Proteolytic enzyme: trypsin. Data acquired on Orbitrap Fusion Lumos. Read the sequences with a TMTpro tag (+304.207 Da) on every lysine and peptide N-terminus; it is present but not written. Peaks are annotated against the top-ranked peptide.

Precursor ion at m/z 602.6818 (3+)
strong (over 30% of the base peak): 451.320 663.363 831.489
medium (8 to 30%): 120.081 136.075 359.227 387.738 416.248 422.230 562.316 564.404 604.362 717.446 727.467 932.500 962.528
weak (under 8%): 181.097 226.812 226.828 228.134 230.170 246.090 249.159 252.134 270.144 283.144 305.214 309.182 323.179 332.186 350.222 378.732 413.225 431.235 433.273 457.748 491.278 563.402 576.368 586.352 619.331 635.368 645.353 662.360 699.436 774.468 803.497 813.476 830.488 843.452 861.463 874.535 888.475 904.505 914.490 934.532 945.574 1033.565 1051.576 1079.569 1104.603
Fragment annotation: 451.320 is y1 +K, 564.404 is y2 +I, 727.467 is y3 +Y, 874.535 is y4 +F, 945.574 is y5 +A, 433.273 is b1 +Q, 562.316 is b2 +E, 663.363 is b3 +T, 861.463 is b5 +PT, 932.500 is b6 +A, 1079.569 is b7 +F, 645.353 is b3-H2O, 843.452 is b5-H2O, 914.490 is b6-H2O, 635.368 is a3, 904.505 is a6, 1051.576 is a7, 252.134 is int. PTA-H2O, 270.144 is int. PTA, 120.081 is F immonium, 136.075 is Y immonium, 305.214 is cleaved tag
Sequence: QETPTAFYIK
Conf.: 0.99
PTMs: only the fixed ones
Elemental formula: C72[13C]14H134N14[15N]4O23
Theoretical neutral mass: 1805.0220 Da
Precursor mass error: +0.9 ppm
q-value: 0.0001
Stretches of unproven order: P4-T5